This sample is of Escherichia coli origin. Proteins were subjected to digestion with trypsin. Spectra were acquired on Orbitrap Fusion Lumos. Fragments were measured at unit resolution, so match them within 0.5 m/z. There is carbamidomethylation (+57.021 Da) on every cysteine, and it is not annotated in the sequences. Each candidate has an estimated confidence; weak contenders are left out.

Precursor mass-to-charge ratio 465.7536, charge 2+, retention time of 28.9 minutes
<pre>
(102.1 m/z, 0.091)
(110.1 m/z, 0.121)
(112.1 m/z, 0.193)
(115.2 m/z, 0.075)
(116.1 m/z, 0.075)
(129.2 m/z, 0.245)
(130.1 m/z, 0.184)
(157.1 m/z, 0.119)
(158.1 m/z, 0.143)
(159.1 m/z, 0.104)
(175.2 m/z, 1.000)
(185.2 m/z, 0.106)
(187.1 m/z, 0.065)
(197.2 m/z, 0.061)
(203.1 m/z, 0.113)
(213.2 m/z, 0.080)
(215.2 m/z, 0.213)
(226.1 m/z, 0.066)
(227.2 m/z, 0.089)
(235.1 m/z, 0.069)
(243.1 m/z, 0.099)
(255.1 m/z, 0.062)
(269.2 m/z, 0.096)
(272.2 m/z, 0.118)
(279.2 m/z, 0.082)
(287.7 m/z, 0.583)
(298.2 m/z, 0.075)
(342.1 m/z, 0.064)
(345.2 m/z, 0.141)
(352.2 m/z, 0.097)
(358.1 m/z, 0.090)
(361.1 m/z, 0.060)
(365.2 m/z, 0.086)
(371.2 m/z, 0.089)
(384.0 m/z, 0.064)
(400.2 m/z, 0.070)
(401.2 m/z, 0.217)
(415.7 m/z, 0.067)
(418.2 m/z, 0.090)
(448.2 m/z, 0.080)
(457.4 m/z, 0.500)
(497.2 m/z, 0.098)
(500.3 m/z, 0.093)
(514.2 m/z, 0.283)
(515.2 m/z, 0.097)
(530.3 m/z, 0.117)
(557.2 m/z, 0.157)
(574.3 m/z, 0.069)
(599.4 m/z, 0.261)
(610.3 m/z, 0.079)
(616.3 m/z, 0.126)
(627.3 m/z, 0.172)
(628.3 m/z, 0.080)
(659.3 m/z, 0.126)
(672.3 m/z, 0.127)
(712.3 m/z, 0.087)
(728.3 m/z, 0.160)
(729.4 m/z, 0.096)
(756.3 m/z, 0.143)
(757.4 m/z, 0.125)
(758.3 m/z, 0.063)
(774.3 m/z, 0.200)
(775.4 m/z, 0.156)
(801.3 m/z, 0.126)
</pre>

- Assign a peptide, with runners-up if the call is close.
  RDELLER (prob. 99%)

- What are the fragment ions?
  175.2 = y1 | 530.3 = y4 | 659.3 = y5 | 774.3 = y6 | 272.2 = b2 | 401.2 = b3 | 514.2 = b4 | 627.3 = b5 | 756.3 = b6 | 400.2 = y3-NH3 | 255.1 = b2-NH3 | 384.0 = b3-NH3 | 497.2 = b4-NH3 | 610.3 = b5-NH3 | 129.2 = a1 | 599.4 = a5 | 515.2 = b4 M+1 | 628.3 = b5 M+1

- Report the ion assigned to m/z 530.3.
  m/z 530.3 is labelled y4, which refers to the last 4 residues (LLER), charge 1+.

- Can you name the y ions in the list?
  y1, y4, y5 and y6.

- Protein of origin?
  Nicotinate-nucleotide pyrophosphorylase [carboxylating] (nadC, P30011), residues 12 to 18.

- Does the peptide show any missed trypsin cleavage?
  Missed sites: 1, after R1.